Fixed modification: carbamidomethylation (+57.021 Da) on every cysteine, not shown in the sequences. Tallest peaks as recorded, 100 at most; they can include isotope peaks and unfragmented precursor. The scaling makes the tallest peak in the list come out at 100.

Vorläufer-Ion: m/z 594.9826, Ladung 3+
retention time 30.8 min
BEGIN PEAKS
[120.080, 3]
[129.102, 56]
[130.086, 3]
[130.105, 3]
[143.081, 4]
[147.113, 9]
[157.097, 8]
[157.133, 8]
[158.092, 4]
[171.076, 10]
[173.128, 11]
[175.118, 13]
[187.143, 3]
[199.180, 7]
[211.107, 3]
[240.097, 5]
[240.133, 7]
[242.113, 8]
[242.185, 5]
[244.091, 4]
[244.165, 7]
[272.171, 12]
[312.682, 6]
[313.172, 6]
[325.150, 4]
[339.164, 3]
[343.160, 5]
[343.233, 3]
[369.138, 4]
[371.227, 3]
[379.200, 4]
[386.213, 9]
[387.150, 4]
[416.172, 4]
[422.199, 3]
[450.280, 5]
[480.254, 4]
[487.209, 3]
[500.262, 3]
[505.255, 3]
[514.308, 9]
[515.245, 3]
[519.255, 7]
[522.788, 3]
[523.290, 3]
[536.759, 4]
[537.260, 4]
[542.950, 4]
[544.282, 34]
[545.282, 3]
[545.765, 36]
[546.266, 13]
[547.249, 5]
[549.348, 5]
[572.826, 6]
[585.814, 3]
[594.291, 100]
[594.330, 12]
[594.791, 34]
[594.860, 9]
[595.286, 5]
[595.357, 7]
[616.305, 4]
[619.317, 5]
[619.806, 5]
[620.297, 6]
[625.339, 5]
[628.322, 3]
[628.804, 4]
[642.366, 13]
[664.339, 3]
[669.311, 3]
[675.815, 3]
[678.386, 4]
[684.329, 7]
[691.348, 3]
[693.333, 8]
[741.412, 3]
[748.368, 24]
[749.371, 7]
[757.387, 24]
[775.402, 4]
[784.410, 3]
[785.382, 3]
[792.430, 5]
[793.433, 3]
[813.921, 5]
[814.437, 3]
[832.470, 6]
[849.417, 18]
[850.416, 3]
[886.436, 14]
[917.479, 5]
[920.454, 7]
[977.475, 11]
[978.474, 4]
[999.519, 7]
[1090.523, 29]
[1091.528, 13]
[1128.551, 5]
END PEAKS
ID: [+43.0058]-LLKEQEIEDQKNPR - very strong
Protein: Serine palmitoyltransferase 1 (SPTLC1, O15269); Protein's organism: Homo sapiens; Neutral mass: 1781.926 Da; Order not shown by the fragments: E4-Q5
Ions assigned:
a(1): 129.102
a(1) 13C: 130.105
b(1): 157.097
y(1)-NH3: 158.092
y(1): 175.118
a(2): 242.185
y(2): 272.171
y(5)-NH3++: 313.172
int. EQE-H2O: 369.138
int. LKE: 371.227
y(6)++: 379.200
y(3): 386.213
int. EQE: 387.150
y(8)++: 500.262
y(12)+++: 505.255
y(4): 514.308
int. KEQE: 515.245
y(13)+++: 542.950
y(10)-H2O++: 619.806
y(10)-NH3++: 620.297
y(5)-NH3: 625.339
y(5): 642.366
y(11)-H2O++: 684.329
y(11)++: 693.333
y(12)-H2O++: 748.368
y(6): 757.387
b(6): 784.410
y(13)++: 813.921
y(7): 886.436
y(8): 999.519
y(9): 1128.551

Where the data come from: Origin (species): Homo sapiens. Sample details: clinical group: histologically normal; time: fetal; material: testis; extract: basic reversed-phase peptide fractionation; method: basic reversed-phase fractionation, LTQ Orbitrap Elite; fraction: 29. The proteins had been digested by trypsin. Fragmentation type: HCD.